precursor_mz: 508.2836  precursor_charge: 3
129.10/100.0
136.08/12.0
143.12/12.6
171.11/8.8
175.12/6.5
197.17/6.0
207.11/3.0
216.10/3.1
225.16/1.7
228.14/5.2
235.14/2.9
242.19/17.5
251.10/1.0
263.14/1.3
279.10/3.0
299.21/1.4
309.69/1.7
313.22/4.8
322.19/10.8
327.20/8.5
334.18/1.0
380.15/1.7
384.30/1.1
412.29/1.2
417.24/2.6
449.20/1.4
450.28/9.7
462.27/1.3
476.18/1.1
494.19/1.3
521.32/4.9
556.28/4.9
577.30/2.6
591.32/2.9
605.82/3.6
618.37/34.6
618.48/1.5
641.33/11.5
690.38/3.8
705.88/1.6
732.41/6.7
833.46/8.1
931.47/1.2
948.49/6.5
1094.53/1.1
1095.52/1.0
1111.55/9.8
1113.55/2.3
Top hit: IKAVYDTNPAKFR [99%]
PTMs: none | Formula: C70H111N19O19 | Theoretical neutral mass: 1521.8304 Da | Precursor error: -0.9 ppm | Explained intensity: 60% | Bond coverage: 11 of 12 | Source protein: Glycolipid transfer protein (GLTP, Q9NZD2) | Residues: 56-68 | Species: Homo sapiens | Order not shown by the fragments: I1-K2
Fragment annotation: immonium Y 136.08, int AV-CO 143.12, int AV 171.11, y1 175.12, int TN 216.10, b2-NH3 225.16, int VY-CO 235.14, b2 242.19, int YD-CO 251.10, int VY 263.14, int YD 279.10, int KAV 299.21, y5(2+) 309.69, b3 313.22, y2 322.19, int AVY 334.18, int YDT 380.15, a4 384.30, b4 412.29, y7(2+) 417.24, int AVYD 449.20, y3 450.28, int KAVY 462.27, int YDTN 494.19, y4 521.32, y9(2+) 556.28, y10(2+) 605.82, y5 618.37, y11(2+) 641.33, b6 690.38, y6 732.41, y7 833.46, y8-NH3 931.47, y8 948.49, y9-NH3 1094.53, y9 1111.55

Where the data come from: Source species: Homo sapiens. Digestion: trypsin. Spectra were acquired by HCD fragmentation.